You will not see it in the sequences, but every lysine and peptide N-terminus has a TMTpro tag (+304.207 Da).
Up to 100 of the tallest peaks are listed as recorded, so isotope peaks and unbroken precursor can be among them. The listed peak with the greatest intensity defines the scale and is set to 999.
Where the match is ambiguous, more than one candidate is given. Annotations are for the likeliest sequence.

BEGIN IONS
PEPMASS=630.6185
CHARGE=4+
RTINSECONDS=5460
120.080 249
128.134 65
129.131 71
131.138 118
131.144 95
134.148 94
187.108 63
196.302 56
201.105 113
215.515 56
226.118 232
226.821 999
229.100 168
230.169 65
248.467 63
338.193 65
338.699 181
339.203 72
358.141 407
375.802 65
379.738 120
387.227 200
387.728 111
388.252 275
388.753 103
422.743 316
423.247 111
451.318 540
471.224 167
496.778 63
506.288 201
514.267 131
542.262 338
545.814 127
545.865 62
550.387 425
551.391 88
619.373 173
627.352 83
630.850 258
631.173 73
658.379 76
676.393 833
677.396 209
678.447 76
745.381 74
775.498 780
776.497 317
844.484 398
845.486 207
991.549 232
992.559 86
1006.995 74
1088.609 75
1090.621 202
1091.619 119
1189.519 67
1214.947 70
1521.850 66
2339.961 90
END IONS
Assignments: 451.32 y1, 550.39 y2, 678.45 y3, 775.50 y4, 388.25 y4^2, 506.29 b3, 619.37 b4, 676.39 b5, 844.48 b7, 991.55 b8, 1090.62 b9, 379.74 y4-17^2, 658.38 b5-18, 201.11 PM-28 internal, 226.12 PQ internal, 229.10 PM internal, 339.20 LPQ internal, 358.14 PME internal, 471.22 PMEL internal, 542.26 PMELA internal, 120.08 immonium F, 128.13 reporter, 129.13 reporter, 131.14 reporter, 131.14 reporter, 134.15 reporter, 388.75 y4^2 13C, 551.39 y2 13C, 677.40 b5 13C, 776.50 y4 13C, 845.49 b7 13C, 992.56 b8 13C, 1091.62 b9 13C
Best hit: GGSLGPAFVPMELALPQVK
Confidence in the match: confident
Lower-ranked matches: -
Monoisotopic mass: 2518.4478 Da | Matched intensity: 68% | Cleavages seen: 10 of 18 | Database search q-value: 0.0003 | Organism: Bdellovibrio bacteriovorus | Order not shown by the fragments: G1-S3, P6-A7, P10-L15

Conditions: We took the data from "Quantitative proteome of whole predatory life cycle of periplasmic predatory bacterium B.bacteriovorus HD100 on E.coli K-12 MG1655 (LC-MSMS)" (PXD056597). Source species: Bdellovibrio bacteriovorus HD100. Sample details: strain: HD100 and K-12 MG1655; material: cell pellet; genotype: wild type; medium: Ca/HEPES buffer. enzyme=trypsin. MS instrument: Orbitrap Fusion Lumos.